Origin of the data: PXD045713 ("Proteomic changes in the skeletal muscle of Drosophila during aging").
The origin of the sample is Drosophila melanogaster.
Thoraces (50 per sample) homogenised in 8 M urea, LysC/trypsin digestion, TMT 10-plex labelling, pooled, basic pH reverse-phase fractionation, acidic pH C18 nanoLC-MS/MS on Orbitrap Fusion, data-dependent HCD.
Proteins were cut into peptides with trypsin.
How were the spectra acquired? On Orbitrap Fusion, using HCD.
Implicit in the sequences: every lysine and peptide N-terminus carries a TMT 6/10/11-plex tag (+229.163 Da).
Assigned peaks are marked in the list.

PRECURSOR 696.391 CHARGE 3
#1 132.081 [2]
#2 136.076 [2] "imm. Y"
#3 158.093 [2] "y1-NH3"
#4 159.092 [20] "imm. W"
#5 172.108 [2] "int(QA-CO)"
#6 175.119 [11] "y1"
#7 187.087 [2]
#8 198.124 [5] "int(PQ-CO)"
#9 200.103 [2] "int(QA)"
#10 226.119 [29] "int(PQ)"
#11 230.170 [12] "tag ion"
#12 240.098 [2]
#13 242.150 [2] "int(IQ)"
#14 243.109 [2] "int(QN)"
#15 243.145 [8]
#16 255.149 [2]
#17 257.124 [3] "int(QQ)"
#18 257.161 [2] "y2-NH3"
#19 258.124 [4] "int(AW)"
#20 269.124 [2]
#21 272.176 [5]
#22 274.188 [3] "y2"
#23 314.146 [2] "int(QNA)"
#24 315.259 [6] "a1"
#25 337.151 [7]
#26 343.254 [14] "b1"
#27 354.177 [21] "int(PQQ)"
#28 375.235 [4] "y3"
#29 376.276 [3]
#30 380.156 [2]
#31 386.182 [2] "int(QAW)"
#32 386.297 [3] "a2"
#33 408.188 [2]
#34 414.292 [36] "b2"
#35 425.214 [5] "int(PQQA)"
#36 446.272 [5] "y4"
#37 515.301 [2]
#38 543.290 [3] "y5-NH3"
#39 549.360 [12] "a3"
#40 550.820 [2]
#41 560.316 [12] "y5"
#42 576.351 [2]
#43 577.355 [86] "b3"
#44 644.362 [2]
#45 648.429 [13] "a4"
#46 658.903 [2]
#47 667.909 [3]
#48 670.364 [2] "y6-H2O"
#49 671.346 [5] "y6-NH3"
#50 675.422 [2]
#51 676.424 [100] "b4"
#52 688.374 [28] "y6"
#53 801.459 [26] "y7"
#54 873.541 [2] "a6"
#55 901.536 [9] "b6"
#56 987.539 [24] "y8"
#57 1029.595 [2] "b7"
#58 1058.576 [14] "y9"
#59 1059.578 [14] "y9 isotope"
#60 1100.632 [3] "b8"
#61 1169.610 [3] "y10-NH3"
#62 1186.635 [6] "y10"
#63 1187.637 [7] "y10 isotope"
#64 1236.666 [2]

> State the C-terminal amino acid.
It is arginine (R).

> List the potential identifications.
LAYVPQQAWIQNATVR (99%)

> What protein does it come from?
ABC-type glutathione-S-conjugate transporter (MRP, Q7KTC0), residues 711 to 726.

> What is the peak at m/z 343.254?
m/z: 343.254 | Ion: b1 | Description: the first residue (L), charge 1+